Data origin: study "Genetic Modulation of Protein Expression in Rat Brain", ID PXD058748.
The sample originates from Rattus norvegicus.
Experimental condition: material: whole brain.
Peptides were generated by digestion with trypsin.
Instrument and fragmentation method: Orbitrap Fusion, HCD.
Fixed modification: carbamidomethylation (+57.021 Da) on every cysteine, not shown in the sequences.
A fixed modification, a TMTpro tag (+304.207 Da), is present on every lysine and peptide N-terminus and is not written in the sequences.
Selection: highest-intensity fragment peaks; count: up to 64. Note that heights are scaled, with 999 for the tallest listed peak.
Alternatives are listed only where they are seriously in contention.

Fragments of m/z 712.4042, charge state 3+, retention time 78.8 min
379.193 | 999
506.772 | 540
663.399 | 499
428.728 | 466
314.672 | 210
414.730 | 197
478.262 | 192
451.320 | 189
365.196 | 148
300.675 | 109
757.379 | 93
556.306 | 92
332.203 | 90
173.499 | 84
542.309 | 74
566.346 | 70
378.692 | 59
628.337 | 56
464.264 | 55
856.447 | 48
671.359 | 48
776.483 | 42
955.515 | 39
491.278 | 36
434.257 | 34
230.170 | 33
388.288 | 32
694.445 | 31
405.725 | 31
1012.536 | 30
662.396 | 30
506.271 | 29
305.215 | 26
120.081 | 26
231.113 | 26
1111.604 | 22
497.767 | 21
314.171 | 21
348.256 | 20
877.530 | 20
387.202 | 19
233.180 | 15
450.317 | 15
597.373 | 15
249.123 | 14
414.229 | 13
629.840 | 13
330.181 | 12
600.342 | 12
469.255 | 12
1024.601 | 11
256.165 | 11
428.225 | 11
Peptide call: EGHEVVGVFTIPDK 99%
Mods: only the fixed ones
Chemical formula: C85[13C]14H157N19[15N]4O28
Precursor mass error: -0.6 ppm
Share of listed intensity explained: 79%
Backbone bonds with an ion: 13 of 13
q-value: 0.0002
Neutral mass: 2134.191 Da
Ions assigned: 379.193 is b4²⁺, 506.772 is b7²⁺, 663.399 is y3, 428.728 is b5²⁺, 314.672 is b3²⁺, 478.262 is b6²⁺, 451.320 is y1, 757.379 is b4, 556.306 is b8²⁺, 332.203 is y3²⁺, 566.346 is y2, 628.337 is b3, 856.447 is b5, 671.359 is b10-H2O²⁺, 776.483 is y4, 955.515 is b6, 491.278 is b2, 434.257 is b1, 1012.536 is b7, 305.215 is intact tag, 120.081 is imm(F), 231.113 is FT-H2O internal, 1111.604 is b8, 497.767 is b7-H2O²⁺, 877.530 is y5, 249.123 is FT internal, 629.840 is b9²⁺, 600.342 is a3, 469.255 is b6-H2O²⁺, 1024.601 is y6, 256.165 is VVG internal